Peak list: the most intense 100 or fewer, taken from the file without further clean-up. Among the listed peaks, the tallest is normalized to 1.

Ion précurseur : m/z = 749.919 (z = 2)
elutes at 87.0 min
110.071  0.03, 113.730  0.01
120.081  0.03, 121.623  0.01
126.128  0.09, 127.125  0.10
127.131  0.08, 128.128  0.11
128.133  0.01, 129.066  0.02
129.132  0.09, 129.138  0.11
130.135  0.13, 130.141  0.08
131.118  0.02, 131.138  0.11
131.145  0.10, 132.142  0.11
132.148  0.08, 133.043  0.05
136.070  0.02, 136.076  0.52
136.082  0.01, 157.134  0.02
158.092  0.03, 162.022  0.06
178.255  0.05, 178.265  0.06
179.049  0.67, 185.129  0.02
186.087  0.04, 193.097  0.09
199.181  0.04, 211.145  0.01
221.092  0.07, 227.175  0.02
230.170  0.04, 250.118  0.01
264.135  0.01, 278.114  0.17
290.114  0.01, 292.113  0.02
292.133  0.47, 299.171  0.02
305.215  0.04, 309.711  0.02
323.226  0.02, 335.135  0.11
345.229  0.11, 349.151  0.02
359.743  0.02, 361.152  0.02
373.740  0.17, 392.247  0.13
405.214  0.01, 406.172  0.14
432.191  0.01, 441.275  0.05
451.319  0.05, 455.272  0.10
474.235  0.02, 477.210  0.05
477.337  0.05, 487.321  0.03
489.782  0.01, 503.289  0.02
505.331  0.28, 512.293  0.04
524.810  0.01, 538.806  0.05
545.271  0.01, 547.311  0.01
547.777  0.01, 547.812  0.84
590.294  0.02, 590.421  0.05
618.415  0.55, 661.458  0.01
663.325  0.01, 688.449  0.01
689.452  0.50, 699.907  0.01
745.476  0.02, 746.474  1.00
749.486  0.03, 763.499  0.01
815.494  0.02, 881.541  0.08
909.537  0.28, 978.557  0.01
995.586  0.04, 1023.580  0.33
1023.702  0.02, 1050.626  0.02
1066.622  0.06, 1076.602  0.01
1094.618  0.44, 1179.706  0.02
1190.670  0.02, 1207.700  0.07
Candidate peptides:
* [TMTpro]-SIIAGYNAILC[Carbamidomethyl] 99%
Formula: C61[13C]7H112N14[15N]2O19S
Explained intensity: 78%
Bonds covered: 10 of 10
Explained peaks: reporter ion (126.13), reporter ion (127.13), reporter ion (127.13), reporter ion (128.13), reporter ion (128.13), int AG (129.07), reporter ion (129.13), reporter ion (129.14), reporter ion (130.14), reporter ion (130.14), reporter ion (131.14), reporter ion (131.15), reporter ion (132.14), reporter ion (132.15), imm. C(cam) (133.04), imm. Y (136.08), int IA-CO (157.13), int NA-CO (158.09), y1 (179.05), int IA (185.13), int NA (186.09), int GY-CO (193.10), int II-CO (199.18), int GY (221.09), int II (227.18), int YN-CO (250.12), int YN (278.11), y2 (292.13), int NAI (299.17), tag ion (305.22), int GYN (335.14), int YNA (349.15), b1 (392.25), y3 (405.21), int AGYN (406.17), a2 (477.34), b2-H2O (487.32), b2 (505.33), y5 (590.29), a3 (590.42), b3 (618.42), a4 (661.46), b4 (689.45), b5 (746.47), a6 (881.54), b6 (909.54), a7 (995.59), b7 (1023.58), a8 (1066.62), b8-H2O (1076.60), b8 (1094.62), a9 (1179.71), b9-NH3 (1190.67), b9 (1207.70)

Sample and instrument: Biological source: Mus musculus. Sample conditions: material: heart. The protease used was trypsin. Setup: Orbitrap Fusion Lumos, HCD.